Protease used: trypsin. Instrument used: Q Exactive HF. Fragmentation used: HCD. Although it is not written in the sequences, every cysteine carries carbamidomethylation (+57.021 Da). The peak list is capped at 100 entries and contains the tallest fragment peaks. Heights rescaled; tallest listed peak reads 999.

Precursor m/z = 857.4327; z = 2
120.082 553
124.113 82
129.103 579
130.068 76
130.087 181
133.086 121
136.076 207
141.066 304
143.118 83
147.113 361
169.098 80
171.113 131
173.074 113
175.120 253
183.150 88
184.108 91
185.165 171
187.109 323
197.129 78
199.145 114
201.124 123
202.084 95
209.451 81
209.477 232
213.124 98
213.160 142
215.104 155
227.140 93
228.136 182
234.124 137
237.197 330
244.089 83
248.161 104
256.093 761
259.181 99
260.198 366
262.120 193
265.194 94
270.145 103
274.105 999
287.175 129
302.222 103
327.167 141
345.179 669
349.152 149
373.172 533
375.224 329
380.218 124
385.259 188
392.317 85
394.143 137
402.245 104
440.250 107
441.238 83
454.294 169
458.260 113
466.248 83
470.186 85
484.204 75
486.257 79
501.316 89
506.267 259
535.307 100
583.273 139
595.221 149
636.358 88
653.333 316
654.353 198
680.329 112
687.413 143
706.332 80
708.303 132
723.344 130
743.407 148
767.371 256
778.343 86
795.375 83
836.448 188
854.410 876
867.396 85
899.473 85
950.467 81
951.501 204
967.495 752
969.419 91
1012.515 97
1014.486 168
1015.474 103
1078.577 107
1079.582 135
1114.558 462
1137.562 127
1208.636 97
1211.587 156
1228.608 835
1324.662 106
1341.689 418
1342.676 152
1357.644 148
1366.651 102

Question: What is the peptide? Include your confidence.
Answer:
1. GTDVINFLSNFMDLK - 99%

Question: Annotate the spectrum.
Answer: 120.082 -> imm F | 129.103 -> y1-H2O | 130.087 -> y1-NH3 | 141.066 -> b2-H2O | 147.113 -> y1 | 185.165 -> int. VI-CO | 187.109 -> int. DV-CO | 201.124 -> int. LS | 202.084 -> int. SN | 213.160 -> int. VI | 215.104 -> int. DV | 228.136 -> int. IN | 234.124 -> int. NF-CO | 256.093 -> b3-H2O | 260.198 -> y2 | 262.120 -> int. NF | 274.105 -> b3 | 345.179 -> a4 | 349.152 -> int. SNF | 373.172 -> b4 | 375.224 -> y3 | 394.143 -> int. FMD | 458.260 -> a5 | 486.257 -> b5 | 506.267 -> y4 | 583.273 -> b6-NH3 | 653.333 -> y5 | 767.371 -> y6 | 854.410 -> y7 | 950.467 -> y8-NH3 | 967.495 -> y8 | 1114.558 -> y9 | 1211.587 -> y10-NH3 | 1228.608 -> y10 | 1324.662 -> y11-NH3 | 1341.689 -> y11

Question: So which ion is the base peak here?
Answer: The peak at m/z 274.105 is the ion b3, which here means the first 3 residues (GTD), charge 1+.

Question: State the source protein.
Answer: Apolipoprotein A-II (A0A452SLB8, Ursus americanus), residues 150 to 164; it is shared, with other genes numbering 1.

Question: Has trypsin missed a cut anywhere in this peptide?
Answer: There are none.